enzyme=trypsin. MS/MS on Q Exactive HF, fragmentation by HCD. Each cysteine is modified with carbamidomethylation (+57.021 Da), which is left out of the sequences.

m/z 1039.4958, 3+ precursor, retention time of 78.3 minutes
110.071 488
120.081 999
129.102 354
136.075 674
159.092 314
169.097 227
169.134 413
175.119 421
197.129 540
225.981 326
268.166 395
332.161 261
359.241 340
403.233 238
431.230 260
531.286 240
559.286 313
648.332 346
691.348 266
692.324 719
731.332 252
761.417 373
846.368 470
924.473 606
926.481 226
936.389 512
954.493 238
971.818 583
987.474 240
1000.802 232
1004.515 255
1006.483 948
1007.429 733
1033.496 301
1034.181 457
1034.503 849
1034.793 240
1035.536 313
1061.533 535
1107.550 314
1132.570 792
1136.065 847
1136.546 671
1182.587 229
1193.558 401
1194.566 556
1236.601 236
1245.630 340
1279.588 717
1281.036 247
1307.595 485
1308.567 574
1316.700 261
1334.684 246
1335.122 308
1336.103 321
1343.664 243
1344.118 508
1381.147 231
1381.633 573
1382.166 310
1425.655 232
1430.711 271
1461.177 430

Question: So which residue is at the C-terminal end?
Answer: Arginine [R].

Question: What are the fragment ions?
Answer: immonium H = 110.071, immonium F = 120.081, immonium Y = 136.075, int PA = 169.097, a(2)+ = 169.134, y(1)+ = 175.119, b(2)+ = 197.129, b(3)+ = 268.166, int PAY = 332.161, y(3)+ = 359.241, a(4)+ = 403.233, b(4)+ = 431.230, b(5)+ = 559.286, y(6)+ = 648.332, b(7)+ = 731.332, y(7)+ = 761.417, b(8)+ = 846.368, y(8)+ = 924.473, parent-H2O+++ = 1033.496, y(9)+ = 1061.533, y(19)++ = 1107.550, y(10)+ = 1132.570, y(20)++ = 1136.065, y(21)++ = 1193.558, y(23)++ = 1279.588, y(12)+ = 1316.700, y(24)-NH3++ = 1335.122, y(13)+ = 1430.711

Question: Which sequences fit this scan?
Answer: VPAYQGDDGFCLFESNAIAHYLSSDALR
Estimated confidence: 90%

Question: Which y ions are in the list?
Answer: y1, y3, y6, y7, y8, y9, y10, y12, y13, y19, y20, y21 and y23.